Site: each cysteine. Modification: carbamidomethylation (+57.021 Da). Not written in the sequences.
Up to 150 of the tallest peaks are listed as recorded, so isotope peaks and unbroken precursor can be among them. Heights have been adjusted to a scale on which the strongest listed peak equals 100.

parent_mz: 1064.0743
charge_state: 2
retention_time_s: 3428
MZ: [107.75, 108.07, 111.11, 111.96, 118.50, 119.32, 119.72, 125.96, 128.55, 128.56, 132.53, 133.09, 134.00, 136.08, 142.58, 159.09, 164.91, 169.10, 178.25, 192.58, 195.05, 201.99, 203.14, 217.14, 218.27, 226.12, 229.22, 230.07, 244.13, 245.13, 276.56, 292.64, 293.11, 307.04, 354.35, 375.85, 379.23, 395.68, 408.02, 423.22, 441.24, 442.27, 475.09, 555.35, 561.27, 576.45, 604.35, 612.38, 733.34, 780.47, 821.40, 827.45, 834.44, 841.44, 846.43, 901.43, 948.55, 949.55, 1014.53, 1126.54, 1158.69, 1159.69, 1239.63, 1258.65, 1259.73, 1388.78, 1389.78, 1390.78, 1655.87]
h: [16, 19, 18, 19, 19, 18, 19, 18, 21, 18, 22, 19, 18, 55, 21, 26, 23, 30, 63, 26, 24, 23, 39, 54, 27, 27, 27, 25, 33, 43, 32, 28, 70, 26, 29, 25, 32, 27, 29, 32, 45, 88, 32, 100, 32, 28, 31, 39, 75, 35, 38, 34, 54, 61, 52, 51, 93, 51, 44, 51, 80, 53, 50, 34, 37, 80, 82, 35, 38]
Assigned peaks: b5+ at 555.35 | b10+ at 948.55 | b4+ at 442.27 | b14+ 13C at 1389.78 | b14+ at 1388.78 | b12+ at 1158.69 | internal PITEYE at 733.34 | imm. Y at 136.08 | b12+ 13C at 1159.69 | b10+ 13C at 949.55 | internal PITE at 441.24 | b6+ at 612.38 | y2+ at 203.14 | b13+ at 1259.73 | b14+ 13C2 at 1390.78 | b8+ at 780.47 | b2+ at 244.13 | internal PAPI at 379.23 | b2-H2O+ at 226.12
Putative peptide: DKVVIGPAPAPITEYELMIA
ID confidence: 99%
Modifications: none
Formula: C98H159N21O29S
Share of listed intensity explained: 41%
Observed mass: 2126.134 Da
Order taken from the database: D1-K2, P7-A8, P9-A10, P11-I12, Y15-M18, I19-A20

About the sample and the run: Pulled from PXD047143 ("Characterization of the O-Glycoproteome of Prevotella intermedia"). The specimen is from Prevotella intermedia ATCC 25611 = DSM 20706. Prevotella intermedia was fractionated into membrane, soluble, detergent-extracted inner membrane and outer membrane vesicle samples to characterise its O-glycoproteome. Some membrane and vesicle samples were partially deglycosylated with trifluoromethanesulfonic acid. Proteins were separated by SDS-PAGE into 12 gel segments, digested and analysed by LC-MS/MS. Experimental condition: strain: ATCC 25611. Digestion protease: trypsin. The mass spectrometer used for acquisition was Orbitrap Fusion Lumos.